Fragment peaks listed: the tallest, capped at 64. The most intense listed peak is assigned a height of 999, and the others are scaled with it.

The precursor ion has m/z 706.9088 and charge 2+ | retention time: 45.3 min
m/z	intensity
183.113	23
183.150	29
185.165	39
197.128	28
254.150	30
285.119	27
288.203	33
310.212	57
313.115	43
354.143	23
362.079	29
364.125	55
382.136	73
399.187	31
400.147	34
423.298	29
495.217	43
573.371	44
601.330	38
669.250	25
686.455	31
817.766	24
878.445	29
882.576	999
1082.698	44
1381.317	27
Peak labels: y5 = 573.371; y6 +I = 686.455; y8 +PV = 882.576; y10 +SI = 1082.698; b4-H2O = 313.115; b5-H2O = 400.147; internal PV = 197.128; internal IPV = 310.212; internal IPVI = 423.298
Assignment: EGGSSIPVIIITAR (fairly high)
Share of listed intensity explained: 69%
Cleavages seen: 4 of 13
Source protein: DNA-binding response regulator (CT0194, Q8KFX6)
Precursor neutral mass: 1411.803 Da
Stretches of unproven order: E1-S4, S5-I6, P7-V8, I10-R14

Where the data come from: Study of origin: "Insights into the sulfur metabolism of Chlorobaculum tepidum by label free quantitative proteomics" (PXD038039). This sample is of Chlorobaculum tepidum TLS origin. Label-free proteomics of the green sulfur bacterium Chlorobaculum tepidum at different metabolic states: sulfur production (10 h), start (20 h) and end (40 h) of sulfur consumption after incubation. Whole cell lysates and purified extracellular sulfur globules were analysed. Recorded for this sample: material: extracellular sulfur globules; time: 20 hours post incubation. Cleaved with trypsin. Spectra were acquired by HCD fragmentation.